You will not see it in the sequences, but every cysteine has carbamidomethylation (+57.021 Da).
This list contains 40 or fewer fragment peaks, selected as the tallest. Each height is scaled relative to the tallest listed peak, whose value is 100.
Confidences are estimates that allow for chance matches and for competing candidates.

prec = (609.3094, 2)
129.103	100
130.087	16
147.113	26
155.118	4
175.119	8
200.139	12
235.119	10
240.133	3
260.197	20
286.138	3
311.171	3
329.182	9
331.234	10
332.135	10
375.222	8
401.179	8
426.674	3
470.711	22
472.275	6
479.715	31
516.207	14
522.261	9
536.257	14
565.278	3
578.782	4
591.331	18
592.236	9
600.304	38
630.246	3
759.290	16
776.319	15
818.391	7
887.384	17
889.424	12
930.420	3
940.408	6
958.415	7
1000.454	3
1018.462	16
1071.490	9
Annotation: y1 (147.113) | y2 (260.197) | y3 (331.234) | b3 (401.179) | b4 (516.207) | b5 (630.246) | b6 (759.290) | b7 (887.384) | b8 (958.415) | b8^2 (479.715) | b9^2 (536.257) | y1-18 (129.103) | y1-17 (130.087) | b8-18 (940.408) | b8-18^2 (470.711) | p-18^2 (600.304) | KA internal (200.139) | EKA-18 internal (311.171) | EKA internal (329.182)
Likeliest peptide: (+42.01)-RSDDNEKALK (0.80)
Observed mass: 1216.604 Da

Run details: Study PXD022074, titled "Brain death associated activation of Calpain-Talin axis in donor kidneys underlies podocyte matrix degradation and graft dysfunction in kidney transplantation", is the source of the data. Source organism: Homo sapiens. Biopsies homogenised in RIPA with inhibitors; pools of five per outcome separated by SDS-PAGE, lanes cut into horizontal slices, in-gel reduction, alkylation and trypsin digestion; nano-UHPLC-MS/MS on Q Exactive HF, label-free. Experimental condition: run type: fraction series; material: kidney cortex biopsy, pooled; fraction: gel slice 18. Enzyme used for proteolysis: trypsin. What were the spectra measured on? Q Exactive HF.